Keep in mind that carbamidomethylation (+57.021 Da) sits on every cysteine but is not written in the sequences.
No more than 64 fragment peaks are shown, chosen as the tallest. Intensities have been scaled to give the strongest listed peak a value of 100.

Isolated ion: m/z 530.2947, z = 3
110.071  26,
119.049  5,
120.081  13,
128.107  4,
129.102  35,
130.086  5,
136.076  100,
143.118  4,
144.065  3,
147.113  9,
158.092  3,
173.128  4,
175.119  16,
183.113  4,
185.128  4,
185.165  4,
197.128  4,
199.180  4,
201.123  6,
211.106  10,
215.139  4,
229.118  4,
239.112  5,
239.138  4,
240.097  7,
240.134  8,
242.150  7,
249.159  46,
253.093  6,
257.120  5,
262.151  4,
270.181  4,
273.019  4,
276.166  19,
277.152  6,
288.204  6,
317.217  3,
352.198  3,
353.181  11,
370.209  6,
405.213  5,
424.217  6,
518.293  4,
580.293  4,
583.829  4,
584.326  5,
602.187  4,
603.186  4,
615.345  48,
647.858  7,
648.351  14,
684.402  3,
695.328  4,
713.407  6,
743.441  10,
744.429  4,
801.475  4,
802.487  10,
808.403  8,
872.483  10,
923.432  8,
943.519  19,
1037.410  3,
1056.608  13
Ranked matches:
1. YLQQLAEKPLETR (near certain)
PTMs: none
Formula: C71H117N19O22
Theoretical neutral mass: 1587.8621 Da
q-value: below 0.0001
Source protein: AMP deaminase 2 (Ampd2, Q9DBT5)
Location: 215-227
Taxon: Mus musculus
Fragment ions:
136.076 immonium Y
158.092 y1-NH3
175.119 y1
185.128 int LA
242.150 int LQ
249.159 a2
276.166 y2
277.152 b2
370.209 int LQQ
405.213 b3
518.293 y4
583.829 b10-H2O++
584.326 b10-NH3++
615.345 y5
647.858 y11-H2O++
648.351 b11-H2O++
713.407 y12++
743.441 y6
872.483 y7
943.519 y8
1056.608 y9

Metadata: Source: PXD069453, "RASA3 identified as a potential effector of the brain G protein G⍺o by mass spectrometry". The analysed material came from Mus musculus. Conditions of this sample: material: whole brain lysate immunoprecipitate; treatment: anti-Gαo IP, GDP; dose: 100 µM nucleotide; extract: gel plug in-gel tryptic digest. The peptides result from digestion with trypsin. Fragmentation by HCD; spectra measured on Q Exactive Plus.